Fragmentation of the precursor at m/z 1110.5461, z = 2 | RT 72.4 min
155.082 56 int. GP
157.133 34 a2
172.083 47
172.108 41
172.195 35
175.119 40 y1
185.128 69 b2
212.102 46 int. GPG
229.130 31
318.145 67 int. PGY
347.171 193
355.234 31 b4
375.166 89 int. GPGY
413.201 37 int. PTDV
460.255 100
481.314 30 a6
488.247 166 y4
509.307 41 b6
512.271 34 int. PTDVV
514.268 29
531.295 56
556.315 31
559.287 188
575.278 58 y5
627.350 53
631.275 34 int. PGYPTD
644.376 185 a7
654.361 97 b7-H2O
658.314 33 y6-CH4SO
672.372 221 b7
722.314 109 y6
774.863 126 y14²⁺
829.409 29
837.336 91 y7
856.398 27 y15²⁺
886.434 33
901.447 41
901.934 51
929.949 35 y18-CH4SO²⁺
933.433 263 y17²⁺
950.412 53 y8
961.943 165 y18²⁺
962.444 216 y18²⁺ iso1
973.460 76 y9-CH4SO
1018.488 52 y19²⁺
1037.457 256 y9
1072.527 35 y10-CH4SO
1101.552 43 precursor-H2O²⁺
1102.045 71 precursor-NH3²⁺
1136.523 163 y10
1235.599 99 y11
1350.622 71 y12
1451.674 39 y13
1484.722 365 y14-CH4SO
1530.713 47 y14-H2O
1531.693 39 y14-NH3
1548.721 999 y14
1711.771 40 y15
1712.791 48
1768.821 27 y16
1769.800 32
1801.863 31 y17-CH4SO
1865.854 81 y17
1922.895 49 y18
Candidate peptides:
1. LAIGPGYPTDVVSLDM[+15.9949]SPSER, probability 0.99
Modified residues: oxidation on M16
Chemical formula: C96H154N24O34S
Precursor error: -0.2 ppm
Matched intensity: 83%
Protein's organism: Paracoccus denitrificans
Observed mass: 2219.078 Da

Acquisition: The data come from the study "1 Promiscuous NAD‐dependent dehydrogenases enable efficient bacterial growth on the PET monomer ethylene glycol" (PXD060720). The biological source of the sample is Paracoccus denitrificans SD1. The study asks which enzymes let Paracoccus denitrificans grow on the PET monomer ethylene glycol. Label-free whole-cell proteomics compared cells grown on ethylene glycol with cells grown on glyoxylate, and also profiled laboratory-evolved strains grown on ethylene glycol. Sample conditions: material: cells. Proteins were subjected to digestion with trypsin. Instrument = Orbitrap Exploris 480; fragmentation = HCD.